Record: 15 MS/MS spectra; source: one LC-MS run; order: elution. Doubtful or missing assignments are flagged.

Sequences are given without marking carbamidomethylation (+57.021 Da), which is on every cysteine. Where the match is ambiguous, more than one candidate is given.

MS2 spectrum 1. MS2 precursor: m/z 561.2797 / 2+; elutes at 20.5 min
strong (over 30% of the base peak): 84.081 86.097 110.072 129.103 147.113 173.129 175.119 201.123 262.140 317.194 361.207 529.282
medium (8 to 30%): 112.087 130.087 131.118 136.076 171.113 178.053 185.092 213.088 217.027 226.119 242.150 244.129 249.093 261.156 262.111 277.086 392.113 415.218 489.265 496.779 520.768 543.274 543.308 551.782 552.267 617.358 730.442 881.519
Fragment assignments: y1+ +K at 147.113 | y2+ +N at 261.156 | y4+ +EV at 489.265 | y5+ +K at 617.358 | y6+ +I at 730.442 | b2+ +M[Oxidation]E at 277.086 | b3+ +D at 392.113 | y1-H2O+ at 129.103 | y1-NH3+ at 130.087 | y2-NH3+ at 244.129 | b2-CH4SO+ at 213.088 | a2+ at 249.093 | p-CH4SO++ at 529.282 | p-H2O++ at 552.267 | Imm-K-NH3 at 84.081 | Imm-L/I at 86.097
Top hit: M[Oxidation]EDIKEVNK - 99%
Matched intensity: 43% | Observed mass: 1120.545 Da | Order taken from the database: M1-E2, E6-V7

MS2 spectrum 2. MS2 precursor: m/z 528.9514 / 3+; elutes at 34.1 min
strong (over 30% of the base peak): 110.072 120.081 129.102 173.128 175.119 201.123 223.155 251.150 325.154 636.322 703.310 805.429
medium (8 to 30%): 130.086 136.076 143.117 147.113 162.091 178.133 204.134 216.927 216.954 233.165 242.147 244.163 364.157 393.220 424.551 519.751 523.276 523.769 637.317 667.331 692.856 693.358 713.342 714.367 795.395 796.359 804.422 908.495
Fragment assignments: y1+ +R at 175.119 | y3+ +FA at 393.220 | y5+ +HH at 667.331 | y6+ +Q at 795.395 | y7+ +I at 908.495 | y8++ +H at 523.276 | y10++ +PE at 636.322 | y10+++ at 424.551 | y11++ +L at 692.856 | b2+ +SL at 201.123 | a2+ at 173.128 | Imm-H at 110.072 | Imm-F at 120.081 | y11++ 13C at 693.358
Top hit: SLLPEHIQHHFAR - 99%
Matched intensity: 37% | Observed mass: 1583.832 Da | Order taken from the database: S1-L2, P4-E5, F11-A12

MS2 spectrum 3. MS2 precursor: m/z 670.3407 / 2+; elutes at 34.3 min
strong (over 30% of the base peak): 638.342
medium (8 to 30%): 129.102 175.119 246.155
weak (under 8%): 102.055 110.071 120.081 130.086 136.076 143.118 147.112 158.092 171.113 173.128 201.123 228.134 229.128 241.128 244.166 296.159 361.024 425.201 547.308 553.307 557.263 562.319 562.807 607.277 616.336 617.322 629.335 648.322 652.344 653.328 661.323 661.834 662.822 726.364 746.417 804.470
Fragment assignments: y1+ +R at 175.119 | y1-NH3+ at 158.092 | b2-NH3+ at 241.128 | p-CH4SO++ at 638.342 | p-NH3++ at 661.834 | Imm-E at 102.055 | Imm-Y at 136.076
Top hit: TRNLLAYM[Oxidation]GER - 60%
Observed mass: 1338.667 Da

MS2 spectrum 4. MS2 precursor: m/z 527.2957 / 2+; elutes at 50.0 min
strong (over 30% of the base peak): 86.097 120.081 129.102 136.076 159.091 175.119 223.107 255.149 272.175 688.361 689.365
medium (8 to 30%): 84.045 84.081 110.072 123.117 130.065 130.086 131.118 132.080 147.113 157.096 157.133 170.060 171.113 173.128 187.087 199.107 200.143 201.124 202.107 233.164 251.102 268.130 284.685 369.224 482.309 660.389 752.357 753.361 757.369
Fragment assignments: y1+ +R at 175.119 | a2+ at 157.133 | Imm-L/I at 86.097 | Imm-F at 120.081 | Imm-Y at 136.076
Top hit: AIRDYLFR - 60%
Observed mass: 1052.577 Da

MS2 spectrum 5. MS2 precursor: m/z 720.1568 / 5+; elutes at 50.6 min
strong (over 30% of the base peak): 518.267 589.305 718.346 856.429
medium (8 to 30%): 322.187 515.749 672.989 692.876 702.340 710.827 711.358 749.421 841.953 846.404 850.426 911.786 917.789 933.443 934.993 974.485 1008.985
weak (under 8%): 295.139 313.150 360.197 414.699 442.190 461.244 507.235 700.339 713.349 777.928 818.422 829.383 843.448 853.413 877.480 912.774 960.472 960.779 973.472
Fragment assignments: y3+ +QGR at 360.197 | y4+ +T at 461.244 | y5+ +G at 518.267 | y6+ +A at 589.305 | y7+ +E at 718.346 | y8+ +Q at 846.404 | y9+ +S at 933.443 | y10++ +P at 515.749 | b12++ at 692.876 | b13++ +L at 749.421 | b14++ +G at 777.928 | b15++ +Q at 841.953 | b16++ +A at 877.480 | b17++ +D at 934.993 | b24+++ at 856.429 | b26+++ +PS at 917.789 | b27+++ +Q at 960.472 | y7-H2O+ at 700.339 | y8-NH3+ at 829.383 | y8-H2O++ at 414.699 | y10-NH3++ at 507.235 | internal PSQ-H2O at 295.139 | internal PSQ at 313.150 | internal PSQE at 442.190
Top hit: FRPQTISRPLMGLGQADKDEGPGDPSQEAGTQGR - 90%
Matched intensity: 74% | Observed mass: 3595.748 Da | Order taken from the database: F1-G12, K18-D24, Q32-R34

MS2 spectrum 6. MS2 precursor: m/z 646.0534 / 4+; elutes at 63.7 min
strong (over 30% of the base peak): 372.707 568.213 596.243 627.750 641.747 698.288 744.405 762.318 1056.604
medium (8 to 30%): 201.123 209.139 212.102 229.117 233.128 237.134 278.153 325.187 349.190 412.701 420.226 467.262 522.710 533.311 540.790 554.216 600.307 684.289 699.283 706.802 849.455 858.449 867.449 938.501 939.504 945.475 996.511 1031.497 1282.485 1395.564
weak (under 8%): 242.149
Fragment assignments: y2+ +MK at 278.153 | y3+ +A at 349.190 | y4+ +A at 420.226 | y5+ +I at 533.311 | y7+ +PN at 744.405 | y7++ at 372.707 | y8+ +N at 858.449 | y9+ +S at 945.475 | b2+ +DL at 229.117 | b9++ at 568.213 | b10+ +F at 1282.485 | b10++ at 641.747 | b11+ +I at 1395.564 | b11++ at 698.288 | b12++ +Q at 762.318 | a2+ at 201.123 | internal NP at 212.102 | internal IQ at 242.149 | internal PNI at 325.187 | internal PNIAA at 467.262
Top hit: DLENHHNDCFIQLSNPNIAAMK - 99%
Matched intensity: 63% | Observed mass: 2580.184 Da | Order taken from the database: D1-L2, E3-C9, P16-N17, M21-K22

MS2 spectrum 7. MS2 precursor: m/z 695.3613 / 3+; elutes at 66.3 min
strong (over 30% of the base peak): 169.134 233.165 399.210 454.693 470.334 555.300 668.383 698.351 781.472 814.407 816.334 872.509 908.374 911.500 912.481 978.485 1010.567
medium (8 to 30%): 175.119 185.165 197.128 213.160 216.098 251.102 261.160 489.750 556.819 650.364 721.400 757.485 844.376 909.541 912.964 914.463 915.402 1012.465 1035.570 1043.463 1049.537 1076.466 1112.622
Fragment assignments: y1+ +R at 175.119 | y3+ +SH at 399.210 | y5+ +GV at 555.300 | y6+ +L at 668.383 | y7+ +L at 781.472 | y16++ at 814.407 | b2+ +IF at 261.160 | a2+ at 233.165
Top hit: IFPVSGESGSDVQLLGVSHR - 90%
Matched intensity: 27% | Observed mass: 2083.062 Da | Order taken from the database: I1-F2, P3-V4, S5-Q13, G16-V17, S18-H19

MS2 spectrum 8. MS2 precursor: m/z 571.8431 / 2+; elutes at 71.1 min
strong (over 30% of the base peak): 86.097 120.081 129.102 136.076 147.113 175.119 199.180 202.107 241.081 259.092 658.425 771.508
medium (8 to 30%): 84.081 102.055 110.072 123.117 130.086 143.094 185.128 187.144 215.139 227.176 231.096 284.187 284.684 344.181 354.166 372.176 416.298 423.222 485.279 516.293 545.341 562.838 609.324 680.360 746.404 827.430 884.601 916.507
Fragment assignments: y1+ +R at 175.119 | y6+ at 746.404 | y8+ +AV at 916.507 | b2+ +LI at 227.176 | a2+ at 199.180 | p-H2O++ at 562.838 | Imm-L/I at 86.097 | Imm-E at 102.055
Top hit: LIAVLESIER - 90%
Matched intensity: 25% | Observed mass: 1141.672 Da | Order taken from the database: A3-V4, L5-E9

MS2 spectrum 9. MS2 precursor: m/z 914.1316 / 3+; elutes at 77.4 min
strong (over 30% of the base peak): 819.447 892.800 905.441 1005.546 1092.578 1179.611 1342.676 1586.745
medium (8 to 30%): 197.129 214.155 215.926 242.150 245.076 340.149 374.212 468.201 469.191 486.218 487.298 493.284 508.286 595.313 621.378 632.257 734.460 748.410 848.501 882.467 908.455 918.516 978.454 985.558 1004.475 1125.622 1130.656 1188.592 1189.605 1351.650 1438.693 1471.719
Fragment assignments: y4+ at 508.286 | y5+ +L at 621.378 | y6+ +L at 734.460 | y7+ +N at 848.501 | y8+ +H at 985.558 | y8++ at 493.284 | y10+ +GM[Oxidation] at 1189.605 | y10++ at 595.313 | b8+ at 978.454 | b10+ +PI at 1188.592 | b11+ +Y at 1351.650 | b12+ +S at 1438.693 | y10-CH4SO+ at 1125.622 | p-CH4SO+++ at 892.800 | p-NH3+++ at 908.455
Top hit: ISETEFRDPIYSIGM[Oxidation]HNLLAYVR - 90%
Matched intensity: 31% | Observed mass: 2739.373 Da | Order taken from the database: I1-D8, P9-I10, G14-M15, A20-R23
Probably co-isolated: QLDEYSSSVANFLQAR, 2+, precursor 914.45. Ions: b2+ at 242.150 | y3+ at 374.212 | b4+ at 486.218 | y4+ at 487.298 | y6+ at 748.410 | y7+ at 819.447 | y8+ at 918.516 | y9+ at 1005.546 | y10+ at 1092.578 | y11+ at 1179.611 | y12+ at 1342.676 | y13+ at 1471.719 | y14+ at 1586.745

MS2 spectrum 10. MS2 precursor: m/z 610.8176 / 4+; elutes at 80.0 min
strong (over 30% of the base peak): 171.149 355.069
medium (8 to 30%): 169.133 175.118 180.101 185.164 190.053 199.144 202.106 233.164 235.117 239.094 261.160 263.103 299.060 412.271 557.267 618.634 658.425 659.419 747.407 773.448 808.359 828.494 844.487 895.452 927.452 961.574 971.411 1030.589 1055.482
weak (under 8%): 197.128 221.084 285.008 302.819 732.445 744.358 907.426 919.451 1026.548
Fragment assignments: y1+ +R at 175.118 | y6+ at 808.359 | y14++ at 927.452 | y14+++ at 618.634 | b2+ +VV at 199.144 | y6-CH4SO+ at 744.358 | y7-CH4SO+ at 907.426 | y14-CH4SO++ at 895.452 | a2+ at 171.149
Top hit: VVIFQPHILQFFYDNM[Oxidation]KER - 90%
Matched intensity: 25% | Observed mass: 2439.241 Da | Order taken from the database: I3-Q5, P6-Y13, D14-E18

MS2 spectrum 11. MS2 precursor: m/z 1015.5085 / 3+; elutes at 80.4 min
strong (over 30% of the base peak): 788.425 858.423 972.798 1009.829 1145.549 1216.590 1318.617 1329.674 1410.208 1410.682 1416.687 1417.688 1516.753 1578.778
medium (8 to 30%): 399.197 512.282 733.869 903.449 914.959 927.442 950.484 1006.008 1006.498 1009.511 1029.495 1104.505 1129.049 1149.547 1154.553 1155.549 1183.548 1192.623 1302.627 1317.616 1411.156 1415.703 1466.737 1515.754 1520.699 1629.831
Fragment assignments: y7+ at 788.425 | y8+ +D at 903.449 | y10+ +QN at 1145.549 | y11+ +A at 1216.590 | y12+ +I at 1329.674 | y13+ +H at 1466.737 | y13++ at 733.869 | b12+ at 1302.627 | b13+ +L at 1415.703 | b14+ +Y at 1578.778 | b15++ +H at 858.423 | b16++ +I at 914.959 | b17++ +A at 950.484 | b20++ +QND at 1129.049 | b18-NH3++ at 1006.008 | p-H2O+++ at 1009.511 | p-NH3+++ at 1009.829
Top hit: KPPLFNMNAMSALYHIAQNDSPTLQSR - 90%
Matched intensity: 45% | Observed mass: 3043.504 Da | Order taken from the database: K1-A12, Q18-N19, S21-R27

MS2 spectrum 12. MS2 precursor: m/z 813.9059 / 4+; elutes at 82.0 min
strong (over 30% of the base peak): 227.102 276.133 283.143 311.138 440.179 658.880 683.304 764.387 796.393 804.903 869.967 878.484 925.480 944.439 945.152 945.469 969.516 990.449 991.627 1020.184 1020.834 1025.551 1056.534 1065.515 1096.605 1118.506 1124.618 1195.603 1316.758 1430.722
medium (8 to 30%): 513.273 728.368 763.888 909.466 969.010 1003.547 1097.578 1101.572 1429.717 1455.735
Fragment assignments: y8+ at 990.449 | y9+ +Q at 1118.506 | y26+++ at 1020.184
Top hit: GHPEPLDLHLGM[Oxidation]FLPTLLHQATEEQQER - 60%
Observed mass: 3251.594 Da
Probably co-isolated: NATGPRPALFVPEVSFELLVKR, 3+, precursor 814.13. Ions: b9+ at 878.484 | b10+ at 1025.551 | b11+ at 1124.618 | y11+ at 1316.758

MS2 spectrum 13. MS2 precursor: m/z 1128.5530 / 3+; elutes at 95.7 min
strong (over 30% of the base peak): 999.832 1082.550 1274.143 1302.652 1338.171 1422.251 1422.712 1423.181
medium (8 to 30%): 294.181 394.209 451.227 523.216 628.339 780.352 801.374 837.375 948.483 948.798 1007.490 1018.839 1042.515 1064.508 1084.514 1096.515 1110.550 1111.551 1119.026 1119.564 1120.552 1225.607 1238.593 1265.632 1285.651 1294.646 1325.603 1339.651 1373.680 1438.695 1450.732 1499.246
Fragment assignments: y2+ +FK at 294.181 | y18++ at 1082.550 | y21++ +GTQ at 1225.607 | y22++ +P at 1274.143 | y23++ +G at 1302.652 | y24++ +A at 1338.171 | y25++ +A at 1373.680 | y27++ +GP at 1450.732 | y28++ +P at 1499.246 | y29+++ +G at 1018.839 | b9+ at 780.352 | b10+ +G at 837.375 | y22-NH3++ at 1265.632 | b6-H2O+ at 523.216 | internal PGPAA at 394.209 | internal PGPAAG at 451.227
Top hit: EEAGPGPAAGPGTQPGLYSYIRDDLFTSEIFK - 90%
Matched intensity: 46% | Observed mass: 3382.637 Da | Order taken from the database: E1-A3, G6-P7, G12-Q14, P15-I30, F31-K32

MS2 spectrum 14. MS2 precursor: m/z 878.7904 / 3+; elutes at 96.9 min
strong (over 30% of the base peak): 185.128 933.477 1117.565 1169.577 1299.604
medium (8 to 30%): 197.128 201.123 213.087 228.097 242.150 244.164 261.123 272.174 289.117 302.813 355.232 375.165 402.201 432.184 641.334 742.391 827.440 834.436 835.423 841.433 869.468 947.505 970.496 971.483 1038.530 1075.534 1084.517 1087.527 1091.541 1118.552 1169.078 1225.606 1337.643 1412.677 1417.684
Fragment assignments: y8+ at 1087.527 | y10+ +PD at 1299.604 | y11+ +L at 1412.677 | y13++ +LK at 827.440 | y15++ +PD at 933.477 | y20++ at 1169.078 | y21++ +I at 1225.606 | b2+ +AL at 185.128 | b4+ +IG at 355.232 | y6-H2O+ at 835.423 | y20++ 13C at 1169.577
Top hit: ALIGLEGDPDLKLPDFSYCILER - 90%
Matched intensity: 41% | Observed mass: 2633.349 Da | Order taken from the database: A1-L2, L5-D8, P9-D10, L11-K12, P14-D15, F16-R23

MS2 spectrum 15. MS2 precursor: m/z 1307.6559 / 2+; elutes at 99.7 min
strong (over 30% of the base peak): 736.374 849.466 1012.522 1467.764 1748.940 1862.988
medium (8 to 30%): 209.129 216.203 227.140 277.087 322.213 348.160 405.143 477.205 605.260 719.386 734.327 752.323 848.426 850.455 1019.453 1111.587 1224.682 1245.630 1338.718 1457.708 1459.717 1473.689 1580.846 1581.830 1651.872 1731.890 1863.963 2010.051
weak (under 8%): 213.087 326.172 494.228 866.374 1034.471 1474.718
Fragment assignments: y6+ at 736.374 | y7+ +L at 849.466 | y8+ +Y at 1012.522 | y9+ +V at 1111.587 | y10+ +L at 1224.682 | y11+ +N at 1338.718 | y12+ +E at 1467.764 | y13+ +L at 1580.846 | y14+ +A at 1651.872 | y15+ +P at 1748.940 | y16+ +N at 1862.988 | y17+ +F at 2010.051 | b3+ +SIM[Oxidation] at 348.160 | b4+ +E at 477.205 | b5+ +Q at 605.260 | b6+ +F at 752.323 | b7+ +N at 866.374 | b9+ +PA at 1034.471 | y15-NH3+ at 1731.890 | b6-H2O+ at 734.327 | internal M[Oxidation]E at 277.087 | internal M[Oxidation]EQ at 405.143
Top hit: SIM[Oxidation]EQFNPALENLVYLGNNYLR - 99%
Matched intensity: 70% | Observed mass: 2613.297 Da | Order taken from the database: S1-M3, G17-R22

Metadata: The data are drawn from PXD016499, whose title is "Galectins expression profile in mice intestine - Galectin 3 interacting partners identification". Taxon: Mus musculus. Enzyme: trypsin. Fragmented using HCD.